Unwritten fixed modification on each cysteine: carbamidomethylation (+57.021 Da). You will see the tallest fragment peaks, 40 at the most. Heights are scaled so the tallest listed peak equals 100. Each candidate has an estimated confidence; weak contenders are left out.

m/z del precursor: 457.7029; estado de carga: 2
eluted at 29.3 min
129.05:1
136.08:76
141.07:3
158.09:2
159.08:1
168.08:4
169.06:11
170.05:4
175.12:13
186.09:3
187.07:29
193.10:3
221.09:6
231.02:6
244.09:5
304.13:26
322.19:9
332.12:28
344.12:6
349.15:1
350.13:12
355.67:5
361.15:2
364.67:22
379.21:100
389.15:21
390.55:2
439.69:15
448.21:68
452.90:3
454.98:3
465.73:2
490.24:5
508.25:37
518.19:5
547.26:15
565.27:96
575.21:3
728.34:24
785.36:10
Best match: Q[Deamidated]GYGEGFR
ID confidence: firm
Modifications: deamidation on Q1; Calculated monoisotopic mass: 913.3930 Da; Precursor error: -1.9 ppm; Explained intensity: 79%; Order taken from the database: none
Fragment annotation:
136.08,imm Y
158.09,y1-NH3+
159.08,a2+
169.06,b2-H2O+
170.05,b2-NH3+
175.12,y1+
187.07,b2+
193.10,internal-GY-CO
221.09,internal-GY
244.09,internal-GEG
322.19,y2+
332.12,b3-H2O+
350.13,b3+
355.67,y6-H2O++
364.67,y6++
379.21,y3+
389.15,b4-H2O+
490.24,y4-H2O+
508.25,y4+
518.19,b5-H2O+
547.26,y5-H2O+
565.27,y5+
575.21,b6-H2O+
728.34,y6+
785.36,y7+

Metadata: organism=Homo sapiens. Digestion protease: trypsin. The method of fragmentation was HCD.